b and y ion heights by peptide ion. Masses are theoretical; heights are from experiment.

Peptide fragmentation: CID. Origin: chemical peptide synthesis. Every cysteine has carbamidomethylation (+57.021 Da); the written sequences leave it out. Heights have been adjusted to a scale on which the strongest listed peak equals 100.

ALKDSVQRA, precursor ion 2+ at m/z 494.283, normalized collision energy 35
185.128 5 b2
246.156 4 y2
313.223 3 b3
374.215 11 y3
402.222 100 y7++
428.250 22 b4
449.759 29 b8++
458.764 40 y8++
473.283 17 y4
515.282 3 b5
560.315 35 y5
614.351 5 b6
675.342 74 y6
742.409 3 b7
803.437 22 y7

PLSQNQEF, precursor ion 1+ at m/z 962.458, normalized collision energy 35
295.129 5 y2
423.187 3 y3
426.235 24 b4
537.230 3 y4
540.278 25 b5
665.289 11 y5
668.336 40 b6
752.321 34 y6
797.379 100 b7
865.405 5 y7

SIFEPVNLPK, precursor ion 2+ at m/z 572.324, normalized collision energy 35
201.123 18 b2
244.166 10 y2
334.211 5 y6++
348.192 11 b3
357.250 4 y3
471.293 4 y4
472.266 100 y8++
477.234 24 b4
528.808 1 y9++
667.414 69 y6
673.356 2 b6
787.398 3 b7
796.456 21 y7
900.483 12 b8
943.525 93 y8
997.535 1 b9

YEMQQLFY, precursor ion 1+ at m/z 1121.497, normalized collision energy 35
424.154 4 b3
552.212 5 b4
570.292 3 y4
680.271 13 b5
698.351 3 y5
793.355 45 b6
829.391 8 y6
940.423 100 b7

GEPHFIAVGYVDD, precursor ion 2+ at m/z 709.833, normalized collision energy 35
249.072 9 y2
341.171 1 b6++
348.140 17 y3
421.183 2 b4
511.203 6 y4
536.267 31 b10++
568.225 42 y5
585.801 35 b11++
616.801 33 y11++
643.314 51 b12++
667.293 25 y6
681.336 45 b6
738.330 23 y7
752.373 31 b7
851.415 100 y8
908.462 11 b9
998.483 3 y9
1071.526 53 b10
1170.594 27 b11
1232.595 4 y11

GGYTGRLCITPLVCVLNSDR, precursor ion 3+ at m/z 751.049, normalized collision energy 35
290.146 6 y2
377.178 14 y3
379.161 2 b4
432.206 7 y7++
433.203 3 b8++
481.740 10 y8++
489.745 5 b9++
491.221 68 y4
538.282 1 y9++
540.269 48 b10++
586.808 64 y10++
588.795 11 b11++
592.284 3 b6
604.305 44 y5
637.332 26 y11++
645.337 37 b12++
693.874 3 y12++
694.871 61 b13++
703.373 26 y6
705.368 6 b7
773.889 5 y13++
774.887 27 b14++
824.421 68 b15++
830.431 3 y14++
863.404 69 y7
865.398 10 b8
880.963 100 b16++
908.482 2 y15++
936.993 5 y16++
937.984 34 b17++
962.472 25 y8
978.483 18 b9
981.500 21 b18++
987.517 6 y17++
1039.014 11 b19++
1075.556 5 y9
1079.530 55 b10
1172.609 39 y10
1273.657 6 y11
1289.667 5 b12
1388.735 5 b13

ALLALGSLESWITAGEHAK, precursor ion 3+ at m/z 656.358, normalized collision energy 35
298.213 8 b3
369.250 14 b4
482.334 19 b5
539.355 4 b6
541.273 1 y5
550.280 1 y10++
614.801 4 y11++
626.387 1 b7
671.344 4 y12++
714.859 13 y13++
743.370 86 y14++
799.912 60 y15++
826.442 2 y8
835.431 64 y16++
891.973 100 y17++

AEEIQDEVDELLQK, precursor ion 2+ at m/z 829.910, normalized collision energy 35
275.171 7 y2
330.130 19 b3
388.255 20 y3
422.742 2 y7++
443.214 29 b4
487.264 3 y8++
501.340 37 y4
544.777 7 y9++
571.272 31 b5
608.806 10 y10++
630.382 22 y5
665.348 19 y11++
686.299 24 b6
729.870 20 y12++
745.409 75 y6
794.391 34 y13++
815.342 36 b7
844.477 37 y7
914.410 37 b8
973.520 42 y8
1029.437 20 b9
1088.547 100 y9
1158.480 22 b10
1216.606 69 y10
1271.564 22 b11
1329.690 24 y11
1384.648 20 b12
1458.732 5 y12
1512.706 15 b13